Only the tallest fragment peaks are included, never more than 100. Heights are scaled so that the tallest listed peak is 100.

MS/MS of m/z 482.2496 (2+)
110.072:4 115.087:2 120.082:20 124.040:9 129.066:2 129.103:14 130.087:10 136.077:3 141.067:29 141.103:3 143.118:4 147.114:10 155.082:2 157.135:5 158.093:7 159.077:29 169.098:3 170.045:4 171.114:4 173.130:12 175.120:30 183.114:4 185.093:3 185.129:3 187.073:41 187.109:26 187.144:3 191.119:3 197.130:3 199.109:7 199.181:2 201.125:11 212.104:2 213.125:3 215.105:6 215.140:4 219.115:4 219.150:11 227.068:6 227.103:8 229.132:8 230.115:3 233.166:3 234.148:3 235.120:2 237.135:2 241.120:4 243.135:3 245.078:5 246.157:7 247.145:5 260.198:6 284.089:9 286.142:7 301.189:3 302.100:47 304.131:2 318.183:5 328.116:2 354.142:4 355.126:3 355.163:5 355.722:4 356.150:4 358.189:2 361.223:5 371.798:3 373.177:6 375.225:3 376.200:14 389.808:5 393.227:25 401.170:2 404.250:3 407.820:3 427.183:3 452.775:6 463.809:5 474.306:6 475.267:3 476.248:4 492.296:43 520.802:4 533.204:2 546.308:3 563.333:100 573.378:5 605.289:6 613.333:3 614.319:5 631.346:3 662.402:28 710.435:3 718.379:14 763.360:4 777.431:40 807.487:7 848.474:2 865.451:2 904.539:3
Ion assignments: 175.120 = y1 +R, 246.157 = y2 +A, 393.227 = y3 +F, 492.296 = y4 +V, 563.333 = y5 +A, 662.402 = y6 +V, 777.431 = y7 +D, 187.073 = b2 +GE, 302.100 = b3 +D, 401.170 = b4 +V, 158.093 = y1-NH3, 229.132 = y2-NH3, 376.200 = y3-NH3, 475.267 = y4-NH3, 546.308 = y5-NH3, 284.089 = b3-H2O, 159.077 = a2, 373.177 = a4, 143.118 = internal VA-CO, 171.114 = internal VA, 187.109 = internal DV-CO, 191.119 = internal FA-CO, 215.105 = internal DV, 219.115 = internal FA, 219.150 = internal VF-CO, 227.068 = internal ED-H2O, 245.078 = internal ED, 247.145 = internal VF, 286.142 = internal DVA, 318.183 = internal AVF, 120.082 = imm(F)
Best match: GEDVAVFAR
Conf.: near certain
Alternatives: none
Formula: C42H66N12O14 | Calculated mass: 962.4821 Da | Matched intensity: 62% | Bonds covered: 7 of 8

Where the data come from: Origin (species): Homo sapiens. The method of fragmentation was HCD.